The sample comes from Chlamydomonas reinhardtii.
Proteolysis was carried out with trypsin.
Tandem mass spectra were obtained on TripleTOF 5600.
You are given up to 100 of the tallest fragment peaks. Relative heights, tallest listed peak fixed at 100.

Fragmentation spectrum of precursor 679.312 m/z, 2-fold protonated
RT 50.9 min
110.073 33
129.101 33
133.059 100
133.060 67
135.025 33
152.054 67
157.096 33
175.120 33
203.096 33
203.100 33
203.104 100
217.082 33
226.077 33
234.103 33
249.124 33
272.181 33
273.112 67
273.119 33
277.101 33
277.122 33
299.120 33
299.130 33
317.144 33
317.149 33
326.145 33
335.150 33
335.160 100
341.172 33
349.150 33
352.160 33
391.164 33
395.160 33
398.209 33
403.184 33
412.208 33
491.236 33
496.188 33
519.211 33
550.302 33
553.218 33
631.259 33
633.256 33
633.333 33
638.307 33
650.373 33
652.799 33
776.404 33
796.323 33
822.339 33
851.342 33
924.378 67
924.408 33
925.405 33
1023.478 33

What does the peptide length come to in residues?
Length: 12 residues.

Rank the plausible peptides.
#1 FENQNYAGVTTN, probability 99%

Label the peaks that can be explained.
  133.06 y1
  217.08 y2-NH3
  249.12 a2
  277.12 b2
  317.14 y3-H2O
  335.16 y3
  349.15 internal NYA
  391.16 b3
  491.24 y5
  519.21 b4
  633.26 b5
  796.32 b6
  924.38 b8